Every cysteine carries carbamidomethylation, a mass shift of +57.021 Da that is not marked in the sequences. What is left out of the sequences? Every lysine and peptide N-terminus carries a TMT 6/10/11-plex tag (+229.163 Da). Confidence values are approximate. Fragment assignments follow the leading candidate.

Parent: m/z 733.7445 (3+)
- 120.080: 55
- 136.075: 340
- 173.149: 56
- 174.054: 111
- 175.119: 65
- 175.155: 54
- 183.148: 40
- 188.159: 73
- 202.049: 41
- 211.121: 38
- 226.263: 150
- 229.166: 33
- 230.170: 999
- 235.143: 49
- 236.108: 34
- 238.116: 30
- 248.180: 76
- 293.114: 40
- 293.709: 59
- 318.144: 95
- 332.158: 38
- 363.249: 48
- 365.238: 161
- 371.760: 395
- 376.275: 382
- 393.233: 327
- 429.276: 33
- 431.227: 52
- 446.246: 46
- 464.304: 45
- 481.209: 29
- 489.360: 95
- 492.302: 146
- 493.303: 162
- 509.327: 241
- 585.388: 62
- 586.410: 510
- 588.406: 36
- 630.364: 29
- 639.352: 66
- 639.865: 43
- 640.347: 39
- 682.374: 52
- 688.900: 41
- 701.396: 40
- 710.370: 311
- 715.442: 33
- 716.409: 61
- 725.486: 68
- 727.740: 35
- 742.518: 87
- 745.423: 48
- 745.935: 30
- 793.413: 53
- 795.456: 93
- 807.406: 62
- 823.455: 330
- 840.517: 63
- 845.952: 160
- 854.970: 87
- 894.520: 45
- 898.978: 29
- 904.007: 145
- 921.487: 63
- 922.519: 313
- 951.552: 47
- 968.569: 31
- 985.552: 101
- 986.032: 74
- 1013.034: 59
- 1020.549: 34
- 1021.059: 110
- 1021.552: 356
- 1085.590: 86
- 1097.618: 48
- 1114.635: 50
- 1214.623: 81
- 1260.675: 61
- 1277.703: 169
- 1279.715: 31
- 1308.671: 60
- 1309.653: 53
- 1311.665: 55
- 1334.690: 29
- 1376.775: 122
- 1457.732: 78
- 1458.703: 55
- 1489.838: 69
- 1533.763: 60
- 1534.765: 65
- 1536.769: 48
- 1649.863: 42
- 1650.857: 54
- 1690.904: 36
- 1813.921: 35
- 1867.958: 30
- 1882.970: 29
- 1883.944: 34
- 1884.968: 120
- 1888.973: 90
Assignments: [(376.28, "y1 +K"), (489.36, "y2 +L"), (586.41, "y3 +P"), (293.71, "y3^2"), (742.52, "y4 +R"), (371.76, "y4^2"), (429.28, "y5^2 +D"), (493.30, "y6^2 +Q"), (1114.64, "y7 +E"), (1277.70, "y8 +Y"), (639.35, "y8^2"), (1376.78, "y9 +V"), (688.90, "y9^2"), (1489.84, "y10 +L"), (745.42, "y10^2"), (904.01, "y12^2 +VW[Dioxidation]"), (393.23, "b1 +Y"), (492.30, "b2 +V"), (710.37, "b3 +W[Dioxidation]"), (823.46, "b4 +L"), (922.52, "b5 +V"), (1085.59, "b6 +Y"), (1214.62, "b7 +E"), (1457.73, "b9 +QD"), (807.41, "b10^2 +R"), (725.49, "y4-NH3"), (363.25, "y4-NH3^2"), (840.52, "y5-NH3"), (968.57, "y6-NH3"), (1097.62, "y7-NH3"), (1260.68, "y8-NH3"), (1690.90, "y11-NH3"), (845.95, "y11-NH3^2"), (365.24, "a1"), (464.30, "a2"), (682.37, "a3"), (795.46, "a4"), (727.74, "precursor-H2O^3"), (293.11, "int(YE)"), (318.14, "int(VW[Dioxidation])"), (332.16, "int(W[Dioxidation]L)"), (431.23, "int(VW[Dioxidation]L)"), (136.08, "Y immonium"), (230.17, "whole tag")]
Call: YVW[Dioxidation]LVYEQDRPLK, 0.90
PTMs: dioxidation on W3; Share of listed intensity explained: 65%; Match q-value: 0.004; Protein's organism: Homo sapiens; Neutral mass: 2198.212 Da; Residues the ladder does not order: none

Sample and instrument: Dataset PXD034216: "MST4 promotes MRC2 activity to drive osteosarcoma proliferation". Sample source (organism): Homo sapiens. Sample conditions: strain: SaOS-2; material: osteosarcoma cells; tmt mix: MST4 overexpression and empty vector control, three replicates each. Cleavage enzyme: trypsin. Instrument: Orbitrap Fusion; fragmentation: HCD.